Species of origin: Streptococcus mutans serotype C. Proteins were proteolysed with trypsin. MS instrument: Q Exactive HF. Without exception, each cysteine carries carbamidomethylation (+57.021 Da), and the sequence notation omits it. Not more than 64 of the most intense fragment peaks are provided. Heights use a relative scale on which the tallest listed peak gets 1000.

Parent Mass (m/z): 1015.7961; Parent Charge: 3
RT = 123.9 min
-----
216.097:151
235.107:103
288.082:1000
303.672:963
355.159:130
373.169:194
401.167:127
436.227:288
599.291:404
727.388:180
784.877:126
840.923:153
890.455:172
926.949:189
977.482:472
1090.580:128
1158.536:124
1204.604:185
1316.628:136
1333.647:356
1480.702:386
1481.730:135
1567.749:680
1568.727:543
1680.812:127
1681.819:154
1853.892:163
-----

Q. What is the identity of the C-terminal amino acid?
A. R, arginine.

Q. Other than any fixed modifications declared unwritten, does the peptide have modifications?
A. No, nothing to report.

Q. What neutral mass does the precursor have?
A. That works out to 3044.366 Da: (m/z − 1.00728) × 3.

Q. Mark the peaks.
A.
235.107 int(SF)
288.082 b3
373.169 a4
401.167 b4
436.227 y4
599.291 y5
727.388 y6
840.923 y14(2+)
890.455 y7
926.949 y16(2+)
977.482 y8
1090.580 y9
1204.604 y10
1316.628 y11-NH3
1333.647 y11
1480.702 y12
1567.749 y13
1680.812 y14
1681.819 y14+i

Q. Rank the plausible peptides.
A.
1) DGDLSENSFLDGDISFENLSYKYGFGR, very strong

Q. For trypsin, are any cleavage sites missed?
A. Yes; the enzyme missed 1, after K22.